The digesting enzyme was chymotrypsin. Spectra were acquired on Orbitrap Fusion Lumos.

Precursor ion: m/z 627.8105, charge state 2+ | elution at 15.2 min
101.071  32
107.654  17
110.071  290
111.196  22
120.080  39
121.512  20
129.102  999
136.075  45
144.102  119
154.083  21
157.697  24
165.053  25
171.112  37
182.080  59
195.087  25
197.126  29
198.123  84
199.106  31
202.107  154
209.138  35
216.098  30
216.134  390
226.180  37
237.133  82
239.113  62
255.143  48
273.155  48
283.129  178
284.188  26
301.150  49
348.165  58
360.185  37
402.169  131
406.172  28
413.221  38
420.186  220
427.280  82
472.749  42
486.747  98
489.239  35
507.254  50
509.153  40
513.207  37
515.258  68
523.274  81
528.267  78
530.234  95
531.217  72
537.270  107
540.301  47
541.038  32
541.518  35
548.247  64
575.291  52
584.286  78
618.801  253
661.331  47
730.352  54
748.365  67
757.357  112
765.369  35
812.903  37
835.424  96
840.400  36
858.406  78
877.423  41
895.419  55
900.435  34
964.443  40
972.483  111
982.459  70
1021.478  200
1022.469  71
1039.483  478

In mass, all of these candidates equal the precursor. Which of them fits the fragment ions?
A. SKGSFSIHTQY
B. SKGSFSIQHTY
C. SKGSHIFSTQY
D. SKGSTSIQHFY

Result: B, SKGSFSIQHTY. Matches among the b and y ions: 13 for A, 18 for B, 9 for C and 9 for D.

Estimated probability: 99%
Fragment matches: 182.080: y1, 283.129: y2, 420.186: y3, 548.247: y4, 661.331: y5, 748.365: y6, 895.419: y7, 982.459: y8, 1039.483: y9, 584.286: y10(2+), 216.134: b2, 273.155: b3, 360.185: b4, 507.254: b5, 835.424: b8, 972.483: b9, 486.747: b9(2+), 537.270: b10(2+), 402.169: y3-18, 530.234: y4-18, 531.217: y4-17, 730.352: y6-18, 877.423: y7-18, 964.443: y8-18, 1021.478: y9-18, 1022.469: y9-17, 575.291: y10-18(2+), 198.123: b2-18, 199.106: b2-17, 255.143: b3-18, 489.239: b5-18, 528.267: b10-18(2+), 618.801: parent-18(2+), 239.113: int. HT, 101.071: imm Q, 110.071: imm H, 120.080: imm F, 136.075: imm Y